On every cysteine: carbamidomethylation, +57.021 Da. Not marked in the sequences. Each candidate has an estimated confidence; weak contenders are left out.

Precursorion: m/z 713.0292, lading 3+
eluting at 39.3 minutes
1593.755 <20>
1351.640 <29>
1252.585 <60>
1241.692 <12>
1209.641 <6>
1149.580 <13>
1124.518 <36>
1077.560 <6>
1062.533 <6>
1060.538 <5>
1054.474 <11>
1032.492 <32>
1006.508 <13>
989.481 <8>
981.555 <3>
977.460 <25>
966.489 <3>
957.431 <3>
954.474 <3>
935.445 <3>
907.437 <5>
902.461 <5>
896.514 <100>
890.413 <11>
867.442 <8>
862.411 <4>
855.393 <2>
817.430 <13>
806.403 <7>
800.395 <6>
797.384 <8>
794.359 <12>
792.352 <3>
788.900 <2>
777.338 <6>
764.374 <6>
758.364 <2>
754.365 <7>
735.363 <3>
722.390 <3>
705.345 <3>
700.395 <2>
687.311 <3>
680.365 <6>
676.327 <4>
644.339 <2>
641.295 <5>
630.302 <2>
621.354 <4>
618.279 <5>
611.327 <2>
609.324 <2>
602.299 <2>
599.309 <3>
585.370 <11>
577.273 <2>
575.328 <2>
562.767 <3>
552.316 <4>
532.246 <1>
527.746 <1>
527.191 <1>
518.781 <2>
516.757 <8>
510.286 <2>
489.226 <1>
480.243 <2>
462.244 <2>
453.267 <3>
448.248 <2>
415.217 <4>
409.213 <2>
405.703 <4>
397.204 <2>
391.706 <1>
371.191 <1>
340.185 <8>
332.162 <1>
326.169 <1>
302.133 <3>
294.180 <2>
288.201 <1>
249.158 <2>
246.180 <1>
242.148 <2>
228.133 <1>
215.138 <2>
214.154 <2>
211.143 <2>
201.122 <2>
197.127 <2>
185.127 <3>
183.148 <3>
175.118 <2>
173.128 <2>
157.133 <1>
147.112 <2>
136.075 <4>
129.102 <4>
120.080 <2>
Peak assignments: 147.112 y1 +K | 246.180 y2 +V | 575.328 y5 +SIE | 735.363 y6 +C | 806.403 y7 +A | 935.445 y8 +E | 1032.492 y9 +P | 516.757 y9++ | 242.148 b2 +QL | 794.359 b7 | 907.437 b8 +I | 1006.508 b9 +V | 129.102 y1-H2O | 777.338 b7-NH3 | 890.413 b8-NH3 | 989.481 b9-NH3 | 214.154 a2
First choice: QLISSQDIVVPEACSIEVK and a sodium ion in place of a proton (+21.982 Da), position not fixed by the fragments (90%)
Neutral mass: 2136.066 Da

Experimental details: The origin of the sample is Polytomella sp. SAG 198.80. The sample: strain: SAG 198.80; material: cells; medium: HAP medium with acetate (1 gC/L); time: exponential growth phase. Protein digestion was performed with trypsin. The instrument was Q Exactive HF.